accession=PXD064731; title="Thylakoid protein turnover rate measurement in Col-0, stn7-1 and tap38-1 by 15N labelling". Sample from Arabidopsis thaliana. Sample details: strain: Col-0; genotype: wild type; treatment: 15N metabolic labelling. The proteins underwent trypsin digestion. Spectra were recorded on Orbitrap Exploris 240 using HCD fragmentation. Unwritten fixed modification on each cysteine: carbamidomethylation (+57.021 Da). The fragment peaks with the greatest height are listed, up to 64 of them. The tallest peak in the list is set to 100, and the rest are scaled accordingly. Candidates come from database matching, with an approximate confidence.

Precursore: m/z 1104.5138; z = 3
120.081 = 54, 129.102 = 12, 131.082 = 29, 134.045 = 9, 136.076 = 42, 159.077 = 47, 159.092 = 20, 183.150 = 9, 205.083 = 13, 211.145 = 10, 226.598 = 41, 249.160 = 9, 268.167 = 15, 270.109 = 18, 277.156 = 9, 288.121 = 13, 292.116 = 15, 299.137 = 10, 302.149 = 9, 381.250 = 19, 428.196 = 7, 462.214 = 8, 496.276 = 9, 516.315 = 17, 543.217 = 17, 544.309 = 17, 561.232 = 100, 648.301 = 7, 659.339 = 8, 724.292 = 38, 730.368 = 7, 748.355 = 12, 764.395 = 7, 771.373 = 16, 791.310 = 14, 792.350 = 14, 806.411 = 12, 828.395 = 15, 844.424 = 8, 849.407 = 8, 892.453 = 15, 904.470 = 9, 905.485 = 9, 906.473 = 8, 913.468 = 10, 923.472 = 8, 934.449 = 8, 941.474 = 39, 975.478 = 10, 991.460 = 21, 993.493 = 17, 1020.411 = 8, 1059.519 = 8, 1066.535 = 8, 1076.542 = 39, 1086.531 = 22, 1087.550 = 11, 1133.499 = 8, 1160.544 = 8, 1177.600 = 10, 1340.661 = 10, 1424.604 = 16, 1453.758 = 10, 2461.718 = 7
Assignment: YLGPFSVQTPSYLTGEFPGDYGWDTAGLSAD
Conf.: 0.90
Also possible: none close
Modified residues: none; Mass error: +6.4 ppm; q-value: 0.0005; From protein: Chlorophyll a-b binding protein 3, chloroplastic (LHCB3, Q9S7M0); Position in protein: 55-85; Measured neutral mass: 3310.520 Da; Cleavage: one end was not made by the enzyme
Interpreted peaks: 120.08 (immonium F); 134.05 (y1); 136.08 (immonium Y); 159.09 (immonium W); 205.08 (y2); 249.16 (a2); 268.17 (internal LGP); 270.11 (internal PGD); 277.16 (b2); 288.12 (internal TGE); 292.12 (y3); 302.15 (internal GPF); 462.21 (y5); 764.40 (b7); 892.45 (b8); 975.48 (b9-18); 993.49 (b9); 1160.54 (b11-17); 1177.60 (b11); 1340.66 (b12); 1424.60 (y14); 1453.76 (b13)